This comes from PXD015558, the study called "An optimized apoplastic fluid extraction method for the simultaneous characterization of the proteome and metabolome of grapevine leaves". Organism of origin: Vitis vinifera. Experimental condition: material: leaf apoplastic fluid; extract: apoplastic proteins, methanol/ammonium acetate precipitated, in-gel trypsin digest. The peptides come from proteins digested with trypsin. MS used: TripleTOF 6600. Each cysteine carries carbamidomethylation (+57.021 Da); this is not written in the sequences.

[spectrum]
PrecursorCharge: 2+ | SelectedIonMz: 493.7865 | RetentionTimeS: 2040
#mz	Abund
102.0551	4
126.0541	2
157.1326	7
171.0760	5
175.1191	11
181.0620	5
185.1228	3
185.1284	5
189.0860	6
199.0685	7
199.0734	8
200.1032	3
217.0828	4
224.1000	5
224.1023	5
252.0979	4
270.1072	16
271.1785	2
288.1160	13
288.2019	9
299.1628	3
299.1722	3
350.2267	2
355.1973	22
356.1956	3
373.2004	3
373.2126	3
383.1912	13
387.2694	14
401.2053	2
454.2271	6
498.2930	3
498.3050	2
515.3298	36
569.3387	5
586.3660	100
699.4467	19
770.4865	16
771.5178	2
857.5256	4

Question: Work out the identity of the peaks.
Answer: y1 +R 175.1191, y2 +L 288.2019, y3 +V 387.2694, y4 +Q 515.3298, y5 +A 586.3660, y6 +I 699.4467, y6++ 350.2267, y7 +A 770.4865, y8 +S 857.5256, b2 +ES 217.0828, b3 +A 288.1160, b4 +I 401.2053, y2-NH3 271.1785, y4-NH3 498.3050, y5-NH3 569.3387, b2-H2O 199.0734, b3-H2O 270.1072, b4-H2O 383.1912, b5-H2O 454.2271, a1 102.0551, a2 189.0860, a4 373.2126, int AI-CO 157.1326, int AI 185.1284, int AQ 200.1032, int AQV 299.1722

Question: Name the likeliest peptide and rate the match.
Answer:
* ESAIAQVLR (confidence 0.99)

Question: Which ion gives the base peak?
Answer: m/z: 586.3660 | Ion: y5 | Description: the last 5 residues (AQVLR), charge 1+

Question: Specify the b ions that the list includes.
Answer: b2, b3 and b4.

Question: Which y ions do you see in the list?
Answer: y1, y2, y3, y4, y5, y6, y7 and y8.

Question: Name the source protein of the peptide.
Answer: DUF642 domain-containing protein (VitviT2T_020551, A0ABY9D443), residues 264 to 272; it is shared, with other genes numbering 3.